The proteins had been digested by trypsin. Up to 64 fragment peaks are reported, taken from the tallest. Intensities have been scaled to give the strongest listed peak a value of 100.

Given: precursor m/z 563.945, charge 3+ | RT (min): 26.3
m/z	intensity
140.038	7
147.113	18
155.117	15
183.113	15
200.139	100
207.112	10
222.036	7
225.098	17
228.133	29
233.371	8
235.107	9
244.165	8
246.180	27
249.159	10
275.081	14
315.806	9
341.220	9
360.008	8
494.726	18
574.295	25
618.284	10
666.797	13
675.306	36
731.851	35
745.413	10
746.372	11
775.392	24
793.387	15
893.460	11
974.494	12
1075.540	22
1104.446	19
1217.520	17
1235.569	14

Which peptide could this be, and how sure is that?
NLINC[Carbamidomethyl]TNDDRVEVK
Estimated probability: 0.99

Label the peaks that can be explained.
a2 at 200.139 | y11 2+ at 675.306 | y12 2+ at 731.851 | b2 at 228.133 | y2 at 246.180 | y9 at 1075.540 | y1 at 147.113 | internal NC[Carbamidomethyl] at 275.081 | y10 at 1235.569 | y11-NH3 2+ at 666.797 | y8 at 974.494 | y10 2+ at 618.284 | y6 at 745.413 | b3 at 341.220

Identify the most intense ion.
Peak at m/z 200.139, assigned a2: the first 2 residues (NL), charge 1+, minus CO.

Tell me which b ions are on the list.
b2 and b3.

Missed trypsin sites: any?
1, after R10.

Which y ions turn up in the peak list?
y1, y2, y6, y8, y9, y10, y11 and y12.